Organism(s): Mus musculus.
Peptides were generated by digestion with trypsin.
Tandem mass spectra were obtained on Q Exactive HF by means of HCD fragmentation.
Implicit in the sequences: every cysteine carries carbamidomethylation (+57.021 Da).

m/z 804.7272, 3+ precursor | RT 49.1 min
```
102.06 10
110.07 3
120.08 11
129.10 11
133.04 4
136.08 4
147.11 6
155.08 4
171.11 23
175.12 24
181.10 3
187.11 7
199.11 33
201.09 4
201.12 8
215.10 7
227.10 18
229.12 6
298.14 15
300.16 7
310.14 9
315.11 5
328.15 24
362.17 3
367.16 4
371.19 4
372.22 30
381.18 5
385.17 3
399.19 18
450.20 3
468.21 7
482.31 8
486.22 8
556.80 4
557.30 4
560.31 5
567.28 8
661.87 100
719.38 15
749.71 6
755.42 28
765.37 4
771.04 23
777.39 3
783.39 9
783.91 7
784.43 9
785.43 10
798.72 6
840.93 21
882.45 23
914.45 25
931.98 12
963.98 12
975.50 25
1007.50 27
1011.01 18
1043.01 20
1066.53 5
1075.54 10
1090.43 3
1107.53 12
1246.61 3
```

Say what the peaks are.
E immonium 102.06, C(cam) immonium 133.04, a2 171.11, y1 175.12, b2-H2O 181.10, SV internal 187.11, b2 199.11, EA internal 201.09, IS internal 201.12, PE internal 227.10, PEA internal 298.14, a3 300.16, b3-H2O 310.14, b3 328.15, a4 371.19, b4-H2O 381.18, PEAS internal 385.17, b4 399.19, b5-H2O 468.21, y4 482.31, b5 486.22, y9++ 556.80, b6-H2O 567.28, y11++ 661.87, y12++ 719.38, y20+++ 771.04, precursor-CH4SO+++ 783.39, y13++ 783.91, precursor-H2O+++ 798.72, y14++ 840.93, y15-CH4SO++ 882.45, y15++ 914.45, y16-CH4SO++ 931.98, y16++ 963.98, y17-CH4SO++ 975.50, y17++ 1007.50, y18-CH4SO++ 1011.01, y18++ 1043.01, y19-CH4SO++ 1075.54, b10 1090.43, y19++ 1107.53

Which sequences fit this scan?
1. TPEASVM(+15.99)NEDPISNLCRPPLR, 99%